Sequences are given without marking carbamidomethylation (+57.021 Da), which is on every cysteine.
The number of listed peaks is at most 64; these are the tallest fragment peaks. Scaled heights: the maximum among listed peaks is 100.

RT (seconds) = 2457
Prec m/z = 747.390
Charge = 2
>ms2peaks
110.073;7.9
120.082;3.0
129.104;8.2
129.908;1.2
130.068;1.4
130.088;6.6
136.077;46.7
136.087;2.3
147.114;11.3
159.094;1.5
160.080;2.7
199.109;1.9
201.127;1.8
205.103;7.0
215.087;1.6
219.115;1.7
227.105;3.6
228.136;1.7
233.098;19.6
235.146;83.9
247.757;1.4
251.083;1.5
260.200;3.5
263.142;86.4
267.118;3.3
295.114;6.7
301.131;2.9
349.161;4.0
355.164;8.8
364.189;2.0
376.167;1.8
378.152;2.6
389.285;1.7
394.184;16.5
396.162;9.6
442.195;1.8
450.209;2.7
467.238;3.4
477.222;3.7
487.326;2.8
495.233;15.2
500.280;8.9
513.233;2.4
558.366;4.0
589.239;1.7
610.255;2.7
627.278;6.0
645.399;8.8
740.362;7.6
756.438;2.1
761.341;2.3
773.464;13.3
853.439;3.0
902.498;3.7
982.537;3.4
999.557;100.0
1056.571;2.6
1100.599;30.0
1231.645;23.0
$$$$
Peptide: VYMTPEQSANLLK, probability 99%
PTMs: none
Share of listed intensity explained: 90%
From protein: Leucine carboxyl methyltransferase 1 (LCMT1, Q9UIC8)
Protein positions: 202-214
Taxon: Homo sapiens
Observed mass: 1492.765 Da
Fragment ions:
129.104 → y(1)-H2O
130.088 → y(1)-NH3
136.077 → Imm-Y
147.114 → y(1)
199.109 → internal TP
205.103 → internal MT-CO
215.087 → internal MT-H2O
227.105 → internal PE
228.136 → internal NL
233.098 → internal MT
235.146 → a(2)
260.200 → y(2)
263.142 → b(2)
267.118 → internal YM-CO
295.114 → internal YM
355.164 → internal PEQ
376.167 → b(3)-H2O
378.152 → internal YMT-H2O
394.184 → b(3)
396.162 → internal YMT
442.195 → internal PEQS
467.238 → a(4)
477.222 → b(4)-H2O
487.326 → y(4)
495.233 → b(4)
500.280 → y(9)^2+
513.233 → internal PEQSA
558.366 → y(5)
627.278 → internal PEQSAN
645.399 → y(6)
756.438 → y(7)-NH3
773.464 → y(7)
902.498 → y(8)
982.537 → y(9)-NH3
999.557 → y(9)
1100.599 → y(10)
1231.645 → y(11)

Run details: Taxonomy: Homo sapiens. Precursors were fragmented using HCD.